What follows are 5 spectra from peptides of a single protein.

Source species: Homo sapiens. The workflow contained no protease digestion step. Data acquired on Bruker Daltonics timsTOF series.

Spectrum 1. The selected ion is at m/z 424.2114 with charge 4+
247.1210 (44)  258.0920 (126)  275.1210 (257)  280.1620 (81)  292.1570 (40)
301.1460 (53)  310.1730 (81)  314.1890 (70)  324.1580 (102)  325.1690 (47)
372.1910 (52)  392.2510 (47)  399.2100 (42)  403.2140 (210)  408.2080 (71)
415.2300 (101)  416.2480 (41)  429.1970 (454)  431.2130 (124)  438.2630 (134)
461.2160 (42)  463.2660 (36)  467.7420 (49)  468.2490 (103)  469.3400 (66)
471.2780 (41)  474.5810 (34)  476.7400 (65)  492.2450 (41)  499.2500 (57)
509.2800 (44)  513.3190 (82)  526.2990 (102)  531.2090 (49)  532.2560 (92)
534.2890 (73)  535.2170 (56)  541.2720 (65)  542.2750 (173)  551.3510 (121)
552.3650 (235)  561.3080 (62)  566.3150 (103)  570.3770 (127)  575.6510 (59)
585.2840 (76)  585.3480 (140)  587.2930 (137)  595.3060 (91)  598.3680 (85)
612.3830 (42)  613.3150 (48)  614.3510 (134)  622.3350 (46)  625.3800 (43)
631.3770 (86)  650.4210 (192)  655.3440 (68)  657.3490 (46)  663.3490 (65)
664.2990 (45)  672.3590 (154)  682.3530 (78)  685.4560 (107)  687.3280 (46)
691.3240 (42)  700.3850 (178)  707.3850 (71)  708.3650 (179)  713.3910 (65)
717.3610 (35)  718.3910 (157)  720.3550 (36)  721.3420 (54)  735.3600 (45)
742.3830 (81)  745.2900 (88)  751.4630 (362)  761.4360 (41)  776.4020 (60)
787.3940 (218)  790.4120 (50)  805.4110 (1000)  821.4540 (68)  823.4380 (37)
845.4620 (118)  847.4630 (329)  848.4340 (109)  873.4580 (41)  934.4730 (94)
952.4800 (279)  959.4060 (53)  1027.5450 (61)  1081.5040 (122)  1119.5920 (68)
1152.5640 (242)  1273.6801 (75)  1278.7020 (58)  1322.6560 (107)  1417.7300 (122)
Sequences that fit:
  HHPGIAEFPSRGKSSS (0.99)
Annotated peaks:
247.1210 → a2+
275.1210 → b2+
372.1910 → b3+
403.2140 → y8++
408.2080 → y4+
429.1970 → b4+
467.7420 → y9-H2O++
468.2490 → y9-NH3++
476.7400 → y9++
526.2990 → internal PSRGK
532.2560 → y10-H2O++
541.2720 → y10++
542.2750 → b5+
595.3060 → b6-H2O+
613.3150 → b6+
691.3240 → y7-NH3+
708.3650 → y7+
742.3830 → b7+
787.3940 → y8-H2O+
805.4110 → y8+
934.4730 → y9-H2O+
952.4800 → y9+
1081.5040 → y10+
1152.5640 → y11+
1322.6560 → y13+

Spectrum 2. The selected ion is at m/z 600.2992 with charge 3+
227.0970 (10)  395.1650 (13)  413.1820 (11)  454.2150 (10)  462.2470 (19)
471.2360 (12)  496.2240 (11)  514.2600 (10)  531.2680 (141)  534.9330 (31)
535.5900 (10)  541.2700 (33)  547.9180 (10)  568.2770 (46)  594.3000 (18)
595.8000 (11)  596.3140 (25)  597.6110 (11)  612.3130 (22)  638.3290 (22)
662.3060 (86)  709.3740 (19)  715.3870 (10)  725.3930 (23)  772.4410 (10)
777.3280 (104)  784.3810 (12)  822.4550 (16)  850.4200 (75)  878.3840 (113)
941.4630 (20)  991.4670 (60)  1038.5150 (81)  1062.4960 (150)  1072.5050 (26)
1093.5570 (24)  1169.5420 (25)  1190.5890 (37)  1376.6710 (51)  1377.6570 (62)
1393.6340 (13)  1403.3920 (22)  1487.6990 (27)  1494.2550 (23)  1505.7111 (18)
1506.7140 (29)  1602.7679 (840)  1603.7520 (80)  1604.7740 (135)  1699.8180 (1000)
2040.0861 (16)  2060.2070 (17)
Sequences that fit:
  VPPEWKALTDMPQMR (0.99)
Annotated peaks:
227.0970 → internal PE
395.1650 → internal PEW-H2O
413.1820 → internal PEW
531.2680 → y4+
534.9330 → y13+++
541.2700 → internal PEWK
594.3000 → parent-H2O+++
595.8000 → y10++
612.3130 → internal PEWKA
638.3290 → internal PPEWK
662.3060 → y5+
725.3930 → internal PEWKAL
777.3280 → y6+
850.4200 → y14++
878.3840 → y7+
991.4670 → y8+
1062.4960 → y9+
1190.5890 → y10+
1376.6710 → y11+
1377.6570 → y11+ iso1
1487.6990 → y12-H2O+
1505.7111 → y12+
1506.7140 → y12+ iso1
1602.7679 → y13+
1603.7520 → y13+ iso1
1604.7740 → y13+ iso2
1699.8180 → y14+

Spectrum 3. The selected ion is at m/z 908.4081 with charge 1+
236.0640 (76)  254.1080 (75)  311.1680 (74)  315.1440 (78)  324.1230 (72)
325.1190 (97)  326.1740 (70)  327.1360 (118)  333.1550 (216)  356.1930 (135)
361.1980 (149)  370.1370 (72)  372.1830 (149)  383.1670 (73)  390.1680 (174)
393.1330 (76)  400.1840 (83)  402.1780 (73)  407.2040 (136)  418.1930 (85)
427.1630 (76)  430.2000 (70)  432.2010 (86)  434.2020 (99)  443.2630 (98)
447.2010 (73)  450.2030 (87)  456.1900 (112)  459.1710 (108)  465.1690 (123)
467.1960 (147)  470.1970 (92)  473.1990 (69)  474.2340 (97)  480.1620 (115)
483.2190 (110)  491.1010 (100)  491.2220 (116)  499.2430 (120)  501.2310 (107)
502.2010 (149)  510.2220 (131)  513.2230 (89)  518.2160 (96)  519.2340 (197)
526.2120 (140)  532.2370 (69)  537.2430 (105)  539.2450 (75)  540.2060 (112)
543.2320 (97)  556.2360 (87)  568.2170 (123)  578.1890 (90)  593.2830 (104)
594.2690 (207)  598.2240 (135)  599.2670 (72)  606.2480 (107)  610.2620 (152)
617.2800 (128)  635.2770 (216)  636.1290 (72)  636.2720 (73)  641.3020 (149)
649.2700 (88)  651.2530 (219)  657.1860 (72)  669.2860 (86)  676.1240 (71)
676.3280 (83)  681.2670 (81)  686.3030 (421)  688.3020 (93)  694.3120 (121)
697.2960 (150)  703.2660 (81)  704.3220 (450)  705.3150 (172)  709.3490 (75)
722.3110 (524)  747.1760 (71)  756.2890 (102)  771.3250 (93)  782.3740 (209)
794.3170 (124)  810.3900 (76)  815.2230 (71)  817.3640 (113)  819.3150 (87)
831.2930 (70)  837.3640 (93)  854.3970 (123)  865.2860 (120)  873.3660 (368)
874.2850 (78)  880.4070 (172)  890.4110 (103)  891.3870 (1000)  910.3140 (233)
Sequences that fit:
  SVSGSTGQW (0.99)
Annotated peaks:
315.1440 → y2-H2O+
333.1550 → y2+
390.1680 → y3+
400.1840 → b5-H2O+
418.1930 → b5+
491.2220 → y4+
501.2310 → b6-H2O+
519.2340 → b6+
617.2800 → y6-H2O+
635.2770 → y6+
636.2720 → y6+ iso1
676.3280 → a8+
686.3030 → b8-H2O+
704.3220 → b8+
705.3150 → b8+ iso1
722.3110 → y7+
890.4110 → parent-H2O+
891.3870 → parent-NH3+

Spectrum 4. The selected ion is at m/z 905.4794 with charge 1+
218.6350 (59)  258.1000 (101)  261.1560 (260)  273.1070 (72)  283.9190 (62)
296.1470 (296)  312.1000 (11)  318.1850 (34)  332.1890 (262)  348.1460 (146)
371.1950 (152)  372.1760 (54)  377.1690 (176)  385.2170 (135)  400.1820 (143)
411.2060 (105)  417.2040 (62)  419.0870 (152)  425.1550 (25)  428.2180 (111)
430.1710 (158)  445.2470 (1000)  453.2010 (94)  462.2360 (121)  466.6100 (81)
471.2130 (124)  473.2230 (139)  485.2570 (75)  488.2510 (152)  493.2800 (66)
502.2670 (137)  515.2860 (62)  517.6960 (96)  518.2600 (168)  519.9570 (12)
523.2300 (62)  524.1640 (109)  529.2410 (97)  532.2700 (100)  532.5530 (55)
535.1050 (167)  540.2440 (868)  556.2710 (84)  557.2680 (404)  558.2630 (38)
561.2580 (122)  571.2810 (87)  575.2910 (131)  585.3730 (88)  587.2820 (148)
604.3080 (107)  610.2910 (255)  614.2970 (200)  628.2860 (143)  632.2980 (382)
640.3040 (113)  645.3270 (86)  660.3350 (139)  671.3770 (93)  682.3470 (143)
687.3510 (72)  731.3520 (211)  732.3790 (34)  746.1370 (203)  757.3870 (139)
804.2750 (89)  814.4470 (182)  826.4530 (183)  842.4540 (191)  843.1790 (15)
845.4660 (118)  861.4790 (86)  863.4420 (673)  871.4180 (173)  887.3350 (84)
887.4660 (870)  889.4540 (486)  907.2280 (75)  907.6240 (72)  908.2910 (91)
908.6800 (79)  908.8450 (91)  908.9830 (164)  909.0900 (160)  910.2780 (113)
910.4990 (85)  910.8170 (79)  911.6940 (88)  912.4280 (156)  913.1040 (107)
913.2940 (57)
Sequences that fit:
  FLAEGGGVR (0.99)
Annotated peaks:
261.1560 → b2+
332.1890 → b3+
371.1950 → y4-NH3+
428.2180 → y5-NH3+
445.2470 → y5+
518.2600 → b5+
556.2710 → y6-H2O+
557.2680 → b6-H2O+
558.2630 → b6-H2O+ iso1
575.2910 → b6+
604.3080 → a7+
614.2970 → b7-H2O+
628.2860 → y7-NH3+
632.2980 → b7+
645.3270 → y7+
731.3520 → b8+
887.4660 → parent-H2O+

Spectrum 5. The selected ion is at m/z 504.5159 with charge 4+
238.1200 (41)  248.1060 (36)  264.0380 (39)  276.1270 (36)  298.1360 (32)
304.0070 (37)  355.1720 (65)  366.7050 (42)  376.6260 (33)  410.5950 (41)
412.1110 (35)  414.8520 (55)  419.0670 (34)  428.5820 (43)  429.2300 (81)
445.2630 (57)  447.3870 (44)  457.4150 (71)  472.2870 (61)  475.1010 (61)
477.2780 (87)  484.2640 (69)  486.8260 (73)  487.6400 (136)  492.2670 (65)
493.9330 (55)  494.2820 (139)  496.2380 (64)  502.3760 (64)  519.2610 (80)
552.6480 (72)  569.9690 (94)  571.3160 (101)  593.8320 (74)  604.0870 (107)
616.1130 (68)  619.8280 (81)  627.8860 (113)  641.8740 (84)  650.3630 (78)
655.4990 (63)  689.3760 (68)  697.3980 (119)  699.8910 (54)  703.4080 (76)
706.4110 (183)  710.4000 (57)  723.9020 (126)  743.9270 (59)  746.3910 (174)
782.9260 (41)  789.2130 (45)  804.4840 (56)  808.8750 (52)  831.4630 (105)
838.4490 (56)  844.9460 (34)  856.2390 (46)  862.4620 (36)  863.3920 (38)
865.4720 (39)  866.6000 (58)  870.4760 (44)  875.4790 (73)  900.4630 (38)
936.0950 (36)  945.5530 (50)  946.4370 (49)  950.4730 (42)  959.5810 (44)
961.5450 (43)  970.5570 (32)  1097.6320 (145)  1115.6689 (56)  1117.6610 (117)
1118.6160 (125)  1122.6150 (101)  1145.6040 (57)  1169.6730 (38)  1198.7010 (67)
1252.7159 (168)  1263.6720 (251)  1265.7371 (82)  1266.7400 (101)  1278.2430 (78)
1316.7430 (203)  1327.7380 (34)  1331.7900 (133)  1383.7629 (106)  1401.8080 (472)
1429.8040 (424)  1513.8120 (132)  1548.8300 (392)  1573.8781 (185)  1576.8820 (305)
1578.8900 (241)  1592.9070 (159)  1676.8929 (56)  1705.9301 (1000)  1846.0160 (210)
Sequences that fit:
  FTNRINKLKNSLFEYQ (0.98)
Annotated peaks:
429.2300 → b7-NH3++
477.2780 → b12+++
494.2820 → b8++
519.2610 → b4+
650.3630 → b11-NH3++
706.4110 → b12-H2O++
746.3910 → b6+
844.9460 → b14-NH3++
875.4790 → y14-NH3++
970.5570 → b8-NH3+
1097.6320 → b9-H2O+
1115.6689 → b9+
1316.7430 → b11+
1383.7629 → y11+
1401.8080 → a12+
1429.8040 → b12+
1576.8820 → b13+
1705.9301 → b14+

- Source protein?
  Fibrinogen alpha chain (FGA, P02671).

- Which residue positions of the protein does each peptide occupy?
  FLAEGGGVR (27-35), FTNRINKLKNSLFEYQ (81-96), VPPEWKALTDMPQMR (244-258), SVSGSTGQW (378-386), HHPGIAEFPSRGKSSS (563-578).

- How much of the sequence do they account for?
  Coverage: 65 of 866 residues, 8%.